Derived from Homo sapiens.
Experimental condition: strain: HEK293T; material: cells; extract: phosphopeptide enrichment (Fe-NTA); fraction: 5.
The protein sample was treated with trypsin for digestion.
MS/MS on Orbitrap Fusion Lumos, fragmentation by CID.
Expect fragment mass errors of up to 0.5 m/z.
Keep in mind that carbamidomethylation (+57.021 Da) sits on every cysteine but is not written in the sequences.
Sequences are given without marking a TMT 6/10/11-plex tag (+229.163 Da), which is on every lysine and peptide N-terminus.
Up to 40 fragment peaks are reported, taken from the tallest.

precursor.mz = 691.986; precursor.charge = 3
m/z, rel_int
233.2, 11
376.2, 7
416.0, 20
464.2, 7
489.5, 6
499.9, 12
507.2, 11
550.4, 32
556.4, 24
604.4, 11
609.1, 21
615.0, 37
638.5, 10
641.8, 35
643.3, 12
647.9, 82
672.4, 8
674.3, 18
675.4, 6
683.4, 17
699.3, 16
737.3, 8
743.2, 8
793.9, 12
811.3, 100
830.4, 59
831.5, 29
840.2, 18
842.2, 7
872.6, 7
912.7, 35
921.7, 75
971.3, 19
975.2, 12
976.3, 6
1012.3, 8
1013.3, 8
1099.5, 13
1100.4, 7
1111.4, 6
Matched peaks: y2 +VD 233.2 | y8 975.2 | b4 699.3 | b5 +M 830.4 | b6²⁺ +P 464.2 | b7²⁺ +A 499.9 | b8 +T 1099.5 | b8²⁺ 550.4 | b13²⁺ 840.2 | b14²⁺ +Y 921.7 | b15²⁺ +V 971.3 | b14-H3PO4²⁺ 872.6 | b14-H2O²⁺ 912.7 | b5 iso1 831.5 | y8 iso1 976.3 | b8 iso1 1100.4
Matches: {"ILDQMPATPSS(+79.97)PMYVD": 0.75, "ILDQMPATPS(+79.97)SPMYVD": 0.10}
Neutral mass: 2072.936 Da